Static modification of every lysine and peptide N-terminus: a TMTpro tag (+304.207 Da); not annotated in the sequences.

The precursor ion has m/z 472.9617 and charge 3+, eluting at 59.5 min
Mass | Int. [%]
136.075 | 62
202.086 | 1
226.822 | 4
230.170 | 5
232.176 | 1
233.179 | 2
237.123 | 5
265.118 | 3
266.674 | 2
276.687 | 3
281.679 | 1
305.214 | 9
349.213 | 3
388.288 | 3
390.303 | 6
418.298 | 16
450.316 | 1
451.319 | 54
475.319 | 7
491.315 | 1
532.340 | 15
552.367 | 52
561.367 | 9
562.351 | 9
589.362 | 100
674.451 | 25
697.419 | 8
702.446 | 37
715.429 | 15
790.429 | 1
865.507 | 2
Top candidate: IGGGIYTK
Estimated probability: 99%
Close rivals: none
Modifications: only the fixed ones
Formula: C53[13C]14H111N11[15N]4O17
Precursor error: -0.1 ppm
Cleavages seen: 7 of 7
From protein: Putative K(+)-stimulated pyrophosphate-energized sodium pump (ppa, Q6MMC1)
Taxon: Bdellovibrio bacteriovorus
Neutral mass: 1415.863 Da
Ions assigned: 136.075 imm(Y), 237.123 internal-YT-CO, 265.118 internal-YT, 276.687 y(2)^2, 305.214 whole tag, 349.213 y(3)-H2O^2, 390.303 a(1), 418.298 b(1), 451.319 y(1), 475.319 b(2), 532.340 b(3), 552.367 y(2), 561.367 a(4), 589.362 b(4), 674.451 a(5), 697.419 y(3)-H2O, 702.446 b(5), 715.429 y(3), 865.507 b(6)

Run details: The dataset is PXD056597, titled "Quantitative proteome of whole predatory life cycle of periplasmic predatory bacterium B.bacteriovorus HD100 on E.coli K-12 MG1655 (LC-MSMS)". The specimen is from Bdellovibrio bacteriovorus HD100. Protease: trypsin. Instrument used: Orbitrap Fusion Lumos.